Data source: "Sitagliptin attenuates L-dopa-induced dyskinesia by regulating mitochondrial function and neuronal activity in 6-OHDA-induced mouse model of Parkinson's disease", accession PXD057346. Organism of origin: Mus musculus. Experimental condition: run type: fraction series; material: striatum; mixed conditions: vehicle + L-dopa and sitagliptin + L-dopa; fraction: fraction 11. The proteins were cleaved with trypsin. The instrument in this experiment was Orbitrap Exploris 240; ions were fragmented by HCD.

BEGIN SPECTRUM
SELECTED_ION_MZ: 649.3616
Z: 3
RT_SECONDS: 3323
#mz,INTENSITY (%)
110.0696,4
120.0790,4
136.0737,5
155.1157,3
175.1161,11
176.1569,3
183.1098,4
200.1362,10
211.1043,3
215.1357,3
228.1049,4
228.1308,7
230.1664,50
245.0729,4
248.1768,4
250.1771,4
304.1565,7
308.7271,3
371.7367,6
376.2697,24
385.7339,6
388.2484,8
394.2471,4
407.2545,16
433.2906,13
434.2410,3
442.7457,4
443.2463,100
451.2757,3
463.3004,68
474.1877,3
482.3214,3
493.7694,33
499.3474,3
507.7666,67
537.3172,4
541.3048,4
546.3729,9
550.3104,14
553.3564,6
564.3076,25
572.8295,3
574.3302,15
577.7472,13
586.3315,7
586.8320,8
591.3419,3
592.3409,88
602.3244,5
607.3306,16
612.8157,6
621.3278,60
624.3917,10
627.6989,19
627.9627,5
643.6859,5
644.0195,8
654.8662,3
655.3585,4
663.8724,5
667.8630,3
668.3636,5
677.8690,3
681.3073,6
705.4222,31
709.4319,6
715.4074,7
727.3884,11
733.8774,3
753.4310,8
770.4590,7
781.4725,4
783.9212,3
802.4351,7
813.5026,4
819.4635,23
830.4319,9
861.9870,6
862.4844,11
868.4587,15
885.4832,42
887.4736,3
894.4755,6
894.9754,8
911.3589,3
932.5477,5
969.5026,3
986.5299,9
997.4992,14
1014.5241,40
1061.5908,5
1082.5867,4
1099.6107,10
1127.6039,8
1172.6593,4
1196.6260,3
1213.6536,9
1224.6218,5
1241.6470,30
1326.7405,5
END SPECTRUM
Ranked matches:
1. (tmt)-LRAAEDELNIESK(tmt) 0.99
PTMs: a TMT 6/10/11-plex tag on the N-terminus and a TMT 6/10/11-plex tag on K13
Matched intensity: 69%
From protein: Mitochondrial inner membrane m-AAA protease component paraplegin (Spg7, Q3ULF4)
Taxon: Mus musculus
Order not fixed by the main ion series: L1-R2, A3-E5
Assignments:
y1	376.2697
y2	463.3004
y3	592.3409
y4	705.4222
y5	819.4635
y6	932.5477
y7	1061.5908
b2	499.3474
b2^2	250.1771
b5	770.4590
b5^2	385.7339
b6	885.4832
b6^2	443.2463
b7	1014.5241
b7^2	507.7666
b8	1127.6039
b8^2	564.3076
b9	1241.6470
b9^2	621.3278
b10^2	677.8690
y3-H2O	574.3302
y5-NH3	802.4351
b2-NH3	482.3214
b3-NH3	553.3564
b4-NH3	624.3917
b5-NH3	753.4310
b6-NH3	868.4587
b6-H2O^2	434.2410
b7-NH3	997.4992
b9-NH3	1224.6218
b9-NH3^2	612.8157
b11-NH3^2	733.8774
a7	986.5299
a8	1099.6107
a9	1213.6536
prec-NH3^3	643.6859
int. LN-CO	200.1362
int. LN	228.1308
int. ED	245.0729
intact tag	230.1664
prec-NH3^3 M+1	644.0195